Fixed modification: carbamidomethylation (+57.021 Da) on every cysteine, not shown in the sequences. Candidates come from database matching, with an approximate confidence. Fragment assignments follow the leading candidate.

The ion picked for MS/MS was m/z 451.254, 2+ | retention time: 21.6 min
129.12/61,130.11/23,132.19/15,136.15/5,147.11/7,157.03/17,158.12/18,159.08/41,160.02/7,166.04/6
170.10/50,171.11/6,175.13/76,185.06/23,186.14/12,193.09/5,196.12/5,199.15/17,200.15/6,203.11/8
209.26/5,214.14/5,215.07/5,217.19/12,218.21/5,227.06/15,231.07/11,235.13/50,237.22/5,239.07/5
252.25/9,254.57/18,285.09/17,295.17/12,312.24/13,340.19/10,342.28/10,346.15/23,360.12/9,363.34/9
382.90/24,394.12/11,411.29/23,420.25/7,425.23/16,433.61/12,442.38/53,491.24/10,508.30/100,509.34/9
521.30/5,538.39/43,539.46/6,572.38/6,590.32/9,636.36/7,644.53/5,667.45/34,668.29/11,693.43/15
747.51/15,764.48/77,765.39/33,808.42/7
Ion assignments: 175.13 [y1 +R], 312.24 [y2 +H], 425.23 [y3 +L], 538.39 [y4 +L], 667.45 [y5 +E], 764.48 [y6 +P], 382.90 [y6²⁺], 235.13 [b2 +HP], 590.32 [b5 +ELL], 158.12 [y1-NH3], 295.17 [y2-NH3], 521.30 [y4-NH3], 217.19 [b2-H2O], 346.15 [b3-H2O], 572.38 [b5-H2O], 442.38 [precursor-H2O²⁺], 539.46 [y4 13C], 668.29 [y5 13C], 765.39 [y6 13C]
Peptide matches:
1. HPELLHR - firm
Modified residues: none; Chemical formula: C40H64N14O10; Theoretical neutral mass: 900.4930 Da; Backbone bonds with an ion: 6 of 6; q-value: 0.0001; Residues whose order the peaks leave open: none

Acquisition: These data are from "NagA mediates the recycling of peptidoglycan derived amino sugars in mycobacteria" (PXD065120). Organism of origin: Mycolicibacterium smegmatis. The sample: material: whole cells; medium: Middlebrook 7H9; time: mid-exponential phase (OD600 0.8); genotype: nagA deletion mutant. Digest: trypsin. These spectra were measured on Orbitrap Fusion. Low-resolution MS/MS; allow 0.5 m/z on fragment masses.